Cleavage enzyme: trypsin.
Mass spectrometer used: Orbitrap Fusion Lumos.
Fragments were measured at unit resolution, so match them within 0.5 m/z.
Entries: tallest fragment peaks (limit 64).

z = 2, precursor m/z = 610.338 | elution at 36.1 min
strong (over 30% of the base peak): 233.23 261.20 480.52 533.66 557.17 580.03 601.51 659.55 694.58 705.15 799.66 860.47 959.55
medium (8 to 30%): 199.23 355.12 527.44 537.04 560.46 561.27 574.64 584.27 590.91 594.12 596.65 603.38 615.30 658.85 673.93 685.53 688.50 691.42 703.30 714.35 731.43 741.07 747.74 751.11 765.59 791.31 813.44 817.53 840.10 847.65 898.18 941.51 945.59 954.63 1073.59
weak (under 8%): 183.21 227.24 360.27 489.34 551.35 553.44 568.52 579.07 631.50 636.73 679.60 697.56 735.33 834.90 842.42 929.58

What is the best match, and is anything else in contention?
{"FIVEKAEQQK": 0.99}

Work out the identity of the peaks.
233.23 = a(2); 261.20 = b(2); 360.27 = b(3); 480.52 = y(8)++; 489.34 = b(4); 537.04 = y(9)++; 601.51 = p-H2O++; 603.38 = y(5); 688.50 = b(6); 731.43 = y(6); 817.53 = b(7); 842.42 = y(7)-H2O; 860.47 = y(7); 941.51 = y(8)-H2O; 945.59 = b(8); 959.55 = y(8); 1073.59 = b(9)

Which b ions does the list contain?
b2, b3, b4, b6, b7, b8 and b9.